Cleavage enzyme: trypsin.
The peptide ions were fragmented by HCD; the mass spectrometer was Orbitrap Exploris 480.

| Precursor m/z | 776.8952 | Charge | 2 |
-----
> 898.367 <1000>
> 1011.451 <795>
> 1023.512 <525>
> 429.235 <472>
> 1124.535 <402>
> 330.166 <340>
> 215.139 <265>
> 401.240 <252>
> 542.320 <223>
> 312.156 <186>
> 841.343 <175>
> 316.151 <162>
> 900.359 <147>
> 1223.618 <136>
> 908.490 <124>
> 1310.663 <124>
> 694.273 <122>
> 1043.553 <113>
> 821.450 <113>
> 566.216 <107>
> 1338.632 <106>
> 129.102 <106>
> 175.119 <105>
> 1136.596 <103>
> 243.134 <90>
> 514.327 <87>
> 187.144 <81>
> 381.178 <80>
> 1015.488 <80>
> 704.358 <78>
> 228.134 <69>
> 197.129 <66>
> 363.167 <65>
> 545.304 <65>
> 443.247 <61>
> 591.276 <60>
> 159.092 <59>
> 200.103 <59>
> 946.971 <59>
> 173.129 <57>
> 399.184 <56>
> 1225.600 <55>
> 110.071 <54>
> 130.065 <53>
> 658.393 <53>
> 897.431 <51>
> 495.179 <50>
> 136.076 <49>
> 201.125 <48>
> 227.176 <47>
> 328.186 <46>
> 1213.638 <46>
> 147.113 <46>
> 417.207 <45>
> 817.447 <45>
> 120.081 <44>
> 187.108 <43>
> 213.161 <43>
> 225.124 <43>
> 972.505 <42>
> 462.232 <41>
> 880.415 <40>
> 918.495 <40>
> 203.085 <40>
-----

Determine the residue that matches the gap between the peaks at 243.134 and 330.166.
Difference 87.032, in line with serine (S) (residue mass 87.032).

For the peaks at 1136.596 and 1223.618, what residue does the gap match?
It works out to 87.022, which fits serine (S) (residue mass 87.032).

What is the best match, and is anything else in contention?
  ELSSLN[Deamidated]SYLEQLR [very high]

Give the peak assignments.
175.12 → y1
545.30 → y4
658.39 → y5
821.45 → y6
908.49 → y7
1023.51 → y8
1136.60 → y9
1223.62 → y10
1310.66 → y11
243.13 → b2
330.17 → b3
225.12 → b2-H2O
312.16 → b3-H2O
399.18 → b4-H2O
215.14 → a2
316.15 → int(SLN[Deamidated])
401.24 → int(LSSL)
136.08 → imm. Y

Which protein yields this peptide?
Tripartite motif-containing protein 72 (Trim72, Q1XH17), residues 208 to 220.

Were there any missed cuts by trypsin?
There are none.

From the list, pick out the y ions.
y1, y4, y5, y6, y7, y8, y9, y10 and y11.

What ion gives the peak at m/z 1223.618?
The annotation at m/z 1223.618 is y10, which stands for the last 10 residues (SLNSYLEQLR), charge 1+.